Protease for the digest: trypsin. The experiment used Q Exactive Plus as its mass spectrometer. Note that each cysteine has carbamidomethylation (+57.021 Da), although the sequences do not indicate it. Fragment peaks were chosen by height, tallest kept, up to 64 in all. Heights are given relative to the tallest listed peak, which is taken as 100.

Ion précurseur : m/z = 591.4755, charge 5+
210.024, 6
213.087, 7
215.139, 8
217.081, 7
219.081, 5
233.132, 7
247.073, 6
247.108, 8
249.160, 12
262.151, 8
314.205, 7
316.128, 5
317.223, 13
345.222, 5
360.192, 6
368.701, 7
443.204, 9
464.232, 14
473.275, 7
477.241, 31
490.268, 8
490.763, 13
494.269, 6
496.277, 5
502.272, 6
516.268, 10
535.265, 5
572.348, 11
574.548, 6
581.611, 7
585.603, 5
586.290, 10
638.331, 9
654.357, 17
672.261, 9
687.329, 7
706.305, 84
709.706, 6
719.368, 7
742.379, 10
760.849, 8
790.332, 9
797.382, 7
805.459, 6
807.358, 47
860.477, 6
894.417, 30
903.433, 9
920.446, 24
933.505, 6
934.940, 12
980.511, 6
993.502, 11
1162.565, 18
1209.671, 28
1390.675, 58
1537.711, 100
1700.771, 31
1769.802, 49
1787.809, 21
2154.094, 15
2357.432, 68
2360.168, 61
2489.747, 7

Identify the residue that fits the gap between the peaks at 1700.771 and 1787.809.
Gap of 87.038 observed, consistent with residue mass 87.032 for serine (S).

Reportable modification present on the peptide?
Yes, the peptide carries oxidation on M13 and oxidation on M17.

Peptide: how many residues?
It contains 25 residues.

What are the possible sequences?
KLHDELTGHMLDM[Oxidation]YSVM[Oxidation]LTNDNTSR
Confidence: 98%
Competing matches: none

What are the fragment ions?
y(2) = 262.151; y(4) = 477.241; y(6) = 706.305; y(7) = 807.358; y(8) = 920.446; b(4) = 494.269; b(6) 2+ = 368.701; b(9) 2+ = 516.268; b(10) = 1162.565; b(11) 2+ = 638.331; b(12) = 1390.675; b(12) 3+ = 464.232; b(13) = 1537.711; b(14) = 1700.771; b(15) = 1787.809; b(15) 2+ = 894.417; y(7)-NH3 = 790.332; b(6)-NH3 = 719.368; b(6)-NH3 2+ = 360.192; b(12)-NH3 2+ = 687.329; b(13)-NH3 2+ = 760.849; b(15)-H2O = 1769.802; b(16)-H2O 2+ = 934.940; internal-LT = 215.139

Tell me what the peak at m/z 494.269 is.
Ion b(4) is the peak at m/z 494.269: the first 4 residues (KLHD), charge 1+.

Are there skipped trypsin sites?
1 missed, following K1.

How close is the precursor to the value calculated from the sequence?
The m/z calculates to 591.4756, so the error is -0.2 ppm.